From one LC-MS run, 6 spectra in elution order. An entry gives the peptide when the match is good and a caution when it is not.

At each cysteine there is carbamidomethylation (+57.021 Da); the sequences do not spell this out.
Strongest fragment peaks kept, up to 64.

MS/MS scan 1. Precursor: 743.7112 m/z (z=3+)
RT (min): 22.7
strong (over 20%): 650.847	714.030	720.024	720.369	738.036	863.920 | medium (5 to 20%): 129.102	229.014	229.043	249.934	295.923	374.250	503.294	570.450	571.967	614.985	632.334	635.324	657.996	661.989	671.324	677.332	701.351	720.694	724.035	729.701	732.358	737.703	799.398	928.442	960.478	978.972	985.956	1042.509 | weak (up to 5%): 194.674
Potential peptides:
1) KEEERQEALRQAEEERKA: good
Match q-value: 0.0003
Peak identities: y(3) 374.250, y(4) 503.294, y(15)+++ 614.985, y(5) 632.334, b(10)++ 635.324, y(11)++ 650.847, y(16)+++ 657.996, precursor-H2O+++ 737.703, precursor-NH3+++ 738.036, b(13)++ 799.398, b(14)++ 863.920, b(15)++ 928.442, y(8) 960.478, y(17)-NH3++ 1042.509

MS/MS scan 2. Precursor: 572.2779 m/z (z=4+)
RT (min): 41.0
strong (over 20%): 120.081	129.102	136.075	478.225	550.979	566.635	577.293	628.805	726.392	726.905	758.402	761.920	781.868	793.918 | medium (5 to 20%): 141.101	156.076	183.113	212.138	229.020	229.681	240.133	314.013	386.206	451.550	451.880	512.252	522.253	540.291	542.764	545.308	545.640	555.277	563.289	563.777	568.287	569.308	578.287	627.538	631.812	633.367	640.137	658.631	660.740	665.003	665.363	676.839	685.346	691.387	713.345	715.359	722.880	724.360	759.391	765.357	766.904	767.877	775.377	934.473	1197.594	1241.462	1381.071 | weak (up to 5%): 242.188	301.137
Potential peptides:
1) KREYEIDGRDYHFVSSRE: good
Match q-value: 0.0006
Peak identities: imm F 120.081, imm Y 136.075, y(11)+++ 451.550, y(11)+++ 13C 451.880, y(4) 478.225, y(5) 577.293, b(10)++ 631.812, b(11)++ 713.345, y(6) 724.360, b(12)++ 781.868, b(7) 934.473

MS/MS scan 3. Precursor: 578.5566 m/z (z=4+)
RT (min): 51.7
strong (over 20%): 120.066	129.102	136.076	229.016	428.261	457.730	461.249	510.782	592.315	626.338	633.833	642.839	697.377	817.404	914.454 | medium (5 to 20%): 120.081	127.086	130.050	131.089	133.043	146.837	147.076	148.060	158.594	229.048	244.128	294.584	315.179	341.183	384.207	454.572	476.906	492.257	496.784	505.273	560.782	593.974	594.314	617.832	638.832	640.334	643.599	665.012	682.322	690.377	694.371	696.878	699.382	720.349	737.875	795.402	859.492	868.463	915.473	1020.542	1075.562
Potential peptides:
1) KGQPREPQVYTLPPSRDELT: good
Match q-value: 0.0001
Peak identities: y(1) 120.066, imm Y 136.076, y(8)++ 457.730, b(8)++ 461.249, y(9)-H2O++ 505.273, b(9)++ 510.782, b(10)++ 592.315, b(11)-H2O++ 633.833, b(11)++ 642.839, b(12)-H2O++ 690.377, b(12)++ 699.382, y(6) 720.349, y(7) 817.404, y(8) 914.454

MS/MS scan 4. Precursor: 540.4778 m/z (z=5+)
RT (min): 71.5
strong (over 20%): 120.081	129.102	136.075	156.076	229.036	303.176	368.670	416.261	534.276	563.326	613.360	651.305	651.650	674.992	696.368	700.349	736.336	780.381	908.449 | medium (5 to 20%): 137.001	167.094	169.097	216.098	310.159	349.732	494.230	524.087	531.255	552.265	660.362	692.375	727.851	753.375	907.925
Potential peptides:
1) KIFRQM(+15.99)DTNNDGKLSLEEFIRGA: tentative
Peak identities: imm F 120.081, y(3) 303.176, y(4) 416.261, y(5) 563.326, y(12)++ 660.362, y(6) 692.375

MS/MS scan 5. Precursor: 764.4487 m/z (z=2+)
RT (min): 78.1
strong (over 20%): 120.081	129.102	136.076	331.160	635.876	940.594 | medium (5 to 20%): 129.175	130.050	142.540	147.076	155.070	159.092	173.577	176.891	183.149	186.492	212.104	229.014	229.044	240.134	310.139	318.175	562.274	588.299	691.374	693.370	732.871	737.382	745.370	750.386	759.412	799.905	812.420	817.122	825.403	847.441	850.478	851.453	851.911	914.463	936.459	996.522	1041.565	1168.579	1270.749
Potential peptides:
1) KEPPLLLGVLHPNT: good
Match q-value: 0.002
Peak identities: b(2)-H2O 240.134, y(3) 331.160, y(12)++ 635.876, y(7) 737.382, y(8) 850.478, y(12) 1270.749

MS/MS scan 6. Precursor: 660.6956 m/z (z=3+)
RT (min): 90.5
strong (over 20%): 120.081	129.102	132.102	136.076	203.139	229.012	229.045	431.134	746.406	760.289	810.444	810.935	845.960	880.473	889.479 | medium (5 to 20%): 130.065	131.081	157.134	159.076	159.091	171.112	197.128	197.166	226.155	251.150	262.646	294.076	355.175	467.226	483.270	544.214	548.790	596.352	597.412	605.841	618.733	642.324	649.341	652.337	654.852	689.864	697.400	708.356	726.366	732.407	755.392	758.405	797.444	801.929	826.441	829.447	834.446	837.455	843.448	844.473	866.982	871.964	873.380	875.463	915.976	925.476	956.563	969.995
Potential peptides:
1) KPWALTFSYGRALQASAL: firm
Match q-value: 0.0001
Peak identities: imm F 120.081, int. AS-CO 131.081, y(1) 132.102, imm Y 136.076, int. AS 159.076, imm W 159.091, y(2) 203.139, b(2) 226.155, int. PWA 355.175, b(4) 483.270, b(5) 596.352, b(12)++ 689.864, b(6) 697.400, b(13)++ 746.406, b(14)-NH3++ 801.929, b(14)++ 810.444, b(15)-NH3++ 837.455, b(7) 844.473, b(15)++ 845.960, b(16)-H2O++ 880.473, b(16)++ 889.479, b(17)-H2O++ 915.976

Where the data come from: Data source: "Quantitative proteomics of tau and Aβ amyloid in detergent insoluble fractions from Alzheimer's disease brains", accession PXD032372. Origin (species): Homo sapiens. Sample conditions: material: frontal cortex; clinical group: Alzheimer's disease. The proteins had been digested by Lys-N. Instrument: Orbitrap Eclipse, HCD.